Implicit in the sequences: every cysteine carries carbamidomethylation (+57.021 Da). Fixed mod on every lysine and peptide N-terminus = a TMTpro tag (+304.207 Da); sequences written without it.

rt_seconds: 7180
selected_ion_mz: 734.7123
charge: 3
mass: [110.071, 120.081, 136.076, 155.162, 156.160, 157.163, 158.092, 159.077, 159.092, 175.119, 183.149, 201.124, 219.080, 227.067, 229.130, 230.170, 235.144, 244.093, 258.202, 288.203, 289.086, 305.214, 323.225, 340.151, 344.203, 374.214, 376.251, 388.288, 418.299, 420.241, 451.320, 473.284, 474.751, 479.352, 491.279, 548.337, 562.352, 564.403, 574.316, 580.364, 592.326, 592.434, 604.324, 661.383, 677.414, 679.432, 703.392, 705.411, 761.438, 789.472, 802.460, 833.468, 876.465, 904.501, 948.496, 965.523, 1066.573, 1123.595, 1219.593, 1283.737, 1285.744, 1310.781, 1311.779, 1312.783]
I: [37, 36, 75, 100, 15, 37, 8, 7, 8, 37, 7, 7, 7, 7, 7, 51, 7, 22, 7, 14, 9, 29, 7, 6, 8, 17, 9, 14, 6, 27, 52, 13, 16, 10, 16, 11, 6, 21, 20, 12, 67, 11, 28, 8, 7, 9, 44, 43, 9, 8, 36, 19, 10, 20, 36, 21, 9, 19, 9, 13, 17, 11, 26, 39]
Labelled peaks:
175.119	y1+ +R
374.214	y4+ +GAA
473.284	y5+ +V
604.324	y6+ +M
703.392	y7+ +V
802.460	y8+ +V
965.523	y9+ +Y
1066.573	y10+ +T
1123.595	y11+ +G
420.241	b1+ +D
491.279	b2+ +A
592.326	b3+ +T
705.411	b4+ +L
833.468	b5+ +Q
948.496	b6+ +D
158.092	y1-NH3+
229.130	y2-NH3+
474.751	y9-NH3++
574.316	b3-H2O+
1219.593	b9-H2O+
677.414	a4+
159.077	internal GT
244.093	internal QD
136.076	immonium Y
305.214	tag ion
Candidates:
  DATLQDMGTYVVMVGAAR (prob. 0.99)
Elemental formula: C88[13C]7H157N23[15N]2O30S2
Cleavages seen: 15 of 17
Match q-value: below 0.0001
Protein's organism: Homo sapiens
Neutral mass: 2201.115 Da
Residues whose order the peaks leave open: G15-A17

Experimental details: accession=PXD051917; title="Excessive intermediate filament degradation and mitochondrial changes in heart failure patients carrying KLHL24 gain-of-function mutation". The sample originates from Homo sapiens. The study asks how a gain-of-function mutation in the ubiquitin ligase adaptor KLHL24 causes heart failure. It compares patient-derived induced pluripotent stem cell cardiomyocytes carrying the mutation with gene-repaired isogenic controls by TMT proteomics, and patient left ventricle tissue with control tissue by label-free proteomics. Proteins were proteolysed with trypsin. Mass spectrometer: Orbitrap Exploris 480. Fragmentation method: HCD.